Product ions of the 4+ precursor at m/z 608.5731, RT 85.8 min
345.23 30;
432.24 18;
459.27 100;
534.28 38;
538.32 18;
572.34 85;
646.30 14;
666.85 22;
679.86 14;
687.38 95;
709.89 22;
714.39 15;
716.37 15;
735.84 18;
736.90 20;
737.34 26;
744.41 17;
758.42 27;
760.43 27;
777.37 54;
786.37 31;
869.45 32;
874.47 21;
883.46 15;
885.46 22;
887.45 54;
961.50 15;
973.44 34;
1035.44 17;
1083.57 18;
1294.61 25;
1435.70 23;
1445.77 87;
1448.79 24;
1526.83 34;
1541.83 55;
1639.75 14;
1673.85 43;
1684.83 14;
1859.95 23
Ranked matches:
1. LKYENELALRQSVEADINGLR: 99%
Modified residues: none; Chemical formula: C105H175N31O35; Calculated monoisotopic mass: 2430.2867 Da; Error: -9.6 ppm; Matched intensity: 64%; Cleavages seen: 12 of 20; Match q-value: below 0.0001; Protein match: Keratin, type I cytoskeletal 13 (KRT13, P13646); Measured neutral mass: 2430.263 Da; Residues the ladder does not order: L1-E4, N5-E6, L9-Q11, G19-R21
Identified fragments: y3 = 345.23 | y4 = 459.27 | b4 = 534.28 | y5 = 572.34 | b11 2+ = 679.86 | y6 = 687.38 | b12-H2O 2+ = 714.39 | y7 = 758.42 | b6 = 777.37 | y8-H2O = 869.45 | y16-H2O 2+ = 883.46 | y8 = 887.45 | b8 = 961.50 | b12 = 1445.77 | b13-H2O = 1526.83 | y14 = 1541.83 | b14 = 1673.85 | b16 = 1859.95

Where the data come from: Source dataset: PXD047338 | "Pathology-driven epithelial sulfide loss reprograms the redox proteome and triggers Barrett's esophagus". organism=Homo sapiens. The study examines protein persulfidation and total proteome changes in esophageal epithelium across healthy squamous, reflux-exposed (GERD) and metaplastic (Barrett's esophagus) tissue from patients. Experimental models altering hydrogen sulfide levels are also used. Proteolysis: trypsin. Run on timsTOF Pro 2.